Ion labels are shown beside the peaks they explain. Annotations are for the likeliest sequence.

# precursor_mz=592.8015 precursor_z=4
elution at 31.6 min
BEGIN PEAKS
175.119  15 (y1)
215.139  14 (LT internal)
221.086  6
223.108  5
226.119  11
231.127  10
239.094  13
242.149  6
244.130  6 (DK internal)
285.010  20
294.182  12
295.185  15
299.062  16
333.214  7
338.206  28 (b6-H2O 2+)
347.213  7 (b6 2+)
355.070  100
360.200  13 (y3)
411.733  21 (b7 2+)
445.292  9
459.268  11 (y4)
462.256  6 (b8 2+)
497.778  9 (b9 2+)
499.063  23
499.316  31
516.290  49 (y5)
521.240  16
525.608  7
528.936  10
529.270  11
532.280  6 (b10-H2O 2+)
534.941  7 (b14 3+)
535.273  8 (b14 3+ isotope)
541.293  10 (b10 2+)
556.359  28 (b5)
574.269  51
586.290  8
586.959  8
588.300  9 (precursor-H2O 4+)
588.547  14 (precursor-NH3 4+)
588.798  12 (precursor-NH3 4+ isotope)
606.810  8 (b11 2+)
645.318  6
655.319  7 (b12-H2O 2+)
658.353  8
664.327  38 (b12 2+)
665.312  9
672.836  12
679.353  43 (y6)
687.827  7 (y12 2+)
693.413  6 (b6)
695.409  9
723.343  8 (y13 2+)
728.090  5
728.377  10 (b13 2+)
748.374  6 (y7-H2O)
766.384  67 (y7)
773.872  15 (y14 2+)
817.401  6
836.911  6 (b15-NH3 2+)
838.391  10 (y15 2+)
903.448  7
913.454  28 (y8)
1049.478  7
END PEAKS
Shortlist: {"RLTGKHETASMDKFSYGVANR": "near certain"}
PTMs: none; Calculated monoisotopic mass: 2367.1754 Da; Error: +0.6 ppm; Bonds covered: 15 of 20; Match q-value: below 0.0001; Taxon: Ectocarpus siliculosus

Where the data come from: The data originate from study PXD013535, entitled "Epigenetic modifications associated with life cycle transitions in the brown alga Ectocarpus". Species of origin: Ectocarpus siliculosus. Histones acid-extracted from isolated nuclei, TCA-precipitated, separated on 14% SDS-PAGE; bands excised and digested with trypsin/LysC (or chymotrypsin, ArgC, elastase); nanoLC-MS/MS on Q Exactive HF-X or TripleTOF 6600, Mascot search. The sample: strain: Ec32; material: histones from isolated nuclei; extract: acid-extracted histones, SDS-PAGE gel band, protease digest. The peptides come from proteins digested with trypsin. Instrument: Q Exactive HF-X (fragmentation by HCD).